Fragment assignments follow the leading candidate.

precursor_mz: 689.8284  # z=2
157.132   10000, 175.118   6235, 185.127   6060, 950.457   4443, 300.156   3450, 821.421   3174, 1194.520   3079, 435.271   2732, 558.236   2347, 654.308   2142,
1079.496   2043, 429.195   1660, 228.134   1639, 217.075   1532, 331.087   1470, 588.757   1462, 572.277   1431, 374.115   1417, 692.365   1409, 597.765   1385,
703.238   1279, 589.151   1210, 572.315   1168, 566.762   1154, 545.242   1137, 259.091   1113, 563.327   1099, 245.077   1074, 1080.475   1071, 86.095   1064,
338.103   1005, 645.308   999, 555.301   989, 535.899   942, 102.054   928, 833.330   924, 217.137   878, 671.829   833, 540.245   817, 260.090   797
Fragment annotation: [(86.095, "imm. L/I"), (102.054, "imm. E"), (157.132, "a2"), (175.118, "y1"), (185.127, "b2"), (245.077, "int(DE)"), (259.091, "int(EE)"), (300.156, "b3"), (374.115, "int(DEE)"), (429.195, "b4"), (435.271, "y3"), (540.245, "y8++"), (558.236, "b5"), (563.327, "y4"), (588.757, "y9-H2O++"), (597.765, "y9++"), (645.308, "y10-H2O++"), (654.308, "y10++"), (692.365, "y5"), (821.421, "y6"), (950.457, "y7"), (1079.496, "y8"), (1194.520, "y9")]
Interpretation: ALDEEEEQFLR [confident]
PTMs: none | Elemental formula: C59H91N15O23 | Monoisotopic mass: 1377.6412 Da | Precursor error: +0.7 ppm | Matched intensity: 76% | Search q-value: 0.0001 | From protein: Heat-shock protein Hsp20 (hsp20, I3R9S2) | Protein's organism: Haloferax mediterranei | Neutral mass: 1377.642 Da | Order not shown by the fragments: F9-L10

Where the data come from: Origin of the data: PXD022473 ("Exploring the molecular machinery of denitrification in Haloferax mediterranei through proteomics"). The sample was taken from Haloferax mediterranei ATCC 33500. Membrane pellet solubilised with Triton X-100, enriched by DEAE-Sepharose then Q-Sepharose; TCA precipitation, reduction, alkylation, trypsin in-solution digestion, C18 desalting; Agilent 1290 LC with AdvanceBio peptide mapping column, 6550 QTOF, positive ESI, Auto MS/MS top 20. Experimental condition: strain: R-4 (ATCC 33500); material: membrane fraction (detergent micelles); genotype: wild type; treatment: anaerobic with 50 mM nitrate (denitrifying); time: 6 days anaerobic incubation; medium: 20% salt water with 0.5% yeast extract; extract: Triton X-100 solubilised membrane proteins; method: reversed-phase peptide LC, positive ESI QTOF, Auto MS/MS. Proteolysis: trypsin. Acquired with CID fragmentation.